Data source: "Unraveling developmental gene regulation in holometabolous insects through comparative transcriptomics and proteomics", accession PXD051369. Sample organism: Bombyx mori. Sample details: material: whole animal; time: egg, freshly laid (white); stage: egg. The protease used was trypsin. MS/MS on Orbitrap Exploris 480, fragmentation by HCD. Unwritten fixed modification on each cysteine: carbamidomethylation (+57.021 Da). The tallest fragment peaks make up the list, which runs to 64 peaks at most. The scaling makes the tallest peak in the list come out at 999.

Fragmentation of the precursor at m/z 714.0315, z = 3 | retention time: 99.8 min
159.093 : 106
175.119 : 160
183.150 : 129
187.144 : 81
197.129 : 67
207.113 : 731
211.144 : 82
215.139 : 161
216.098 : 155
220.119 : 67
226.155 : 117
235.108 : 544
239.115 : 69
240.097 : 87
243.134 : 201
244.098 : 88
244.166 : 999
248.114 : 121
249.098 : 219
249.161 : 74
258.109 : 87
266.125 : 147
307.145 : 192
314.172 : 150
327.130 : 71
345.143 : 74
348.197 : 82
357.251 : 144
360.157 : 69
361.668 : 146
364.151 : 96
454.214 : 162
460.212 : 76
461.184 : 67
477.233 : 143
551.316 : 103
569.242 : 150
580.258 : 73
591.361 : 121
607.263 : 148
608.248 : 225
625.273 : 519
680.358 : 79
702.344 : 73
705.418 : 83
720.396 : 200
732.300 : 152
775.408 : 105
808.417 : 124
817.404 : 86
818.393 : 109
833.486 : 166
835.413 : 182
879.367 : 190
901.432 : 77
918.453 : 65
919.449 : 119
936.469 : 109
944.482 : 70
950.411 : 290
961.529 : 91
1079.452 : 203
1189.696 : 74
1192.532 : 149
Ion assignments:
y2-H2O	226.155
y2	244.166
b2-H2O	248.114
b2-NH3	249.098
b2	266.125
internal LEA	314.172
internal TNE-H2O	327.130
internal TNE	345.143
y3	357.251
internal PDF	360.157
b6++	361.668
internal EAY	364.151
b8-NH3++	460.212
b4-NH3	461.184
internal LEAY	477.233
y5	591.361
b5-H2O	607.263
b5-NH3	608.248
b5	625.273
b12-NH3++	702.344
y6	720.396
b7-H2O	817.404
b7-NH3	818.393
y7	833.486
b7	835.413
b8-H2O	918.453
b8	936.469
y8	961.529
Rank 1: QHPDFPITNEQLEAYIPK
ID confidence: 99%
Modified residues: none; Chemical formula: C98H146N24O30; Calculated mass: 2139.0637 Da; Cleavages seen: 11 of 17; Neutral mass: 2139.073 Da